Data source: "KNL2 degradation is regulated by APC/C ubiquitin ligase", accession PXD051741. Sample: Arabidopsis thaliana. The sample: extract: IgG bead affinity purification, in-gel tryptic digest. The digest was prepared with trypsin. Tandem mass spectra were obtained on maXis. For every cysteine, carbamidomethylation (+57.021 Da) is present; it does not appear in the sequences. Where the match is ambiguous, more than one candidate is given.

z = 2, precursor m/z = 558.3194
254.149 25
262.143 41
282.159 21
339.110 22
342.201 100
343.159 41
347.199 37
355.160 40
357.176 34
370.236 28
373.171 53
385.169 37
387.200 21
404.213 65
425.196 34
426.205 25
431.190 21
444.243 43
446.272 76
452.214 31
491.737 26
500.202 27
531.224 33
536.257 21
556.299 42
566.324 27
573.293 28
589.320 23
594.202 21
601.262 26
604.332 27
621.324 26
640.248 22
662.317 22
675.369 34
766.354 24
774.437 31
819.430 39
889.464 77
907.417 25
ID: LLDVASIAADK, near certain, 99%
Molecular formula: C49H86N12O17; Monoisotopic mass: 1114.6234 Da; Error: +0.8 ppm; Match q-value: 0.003; Precursor neutral mass: 1114.624 Da; Residues whose order the peaks leave open: S6-I7, D10-K11
Fragment annotation: 342.201 b3; 889.464 y9; 404.213 y4; 373.171 int(DVAS); 262.143 y2; 675.369 y7; 774.437 y8; 604.332 y6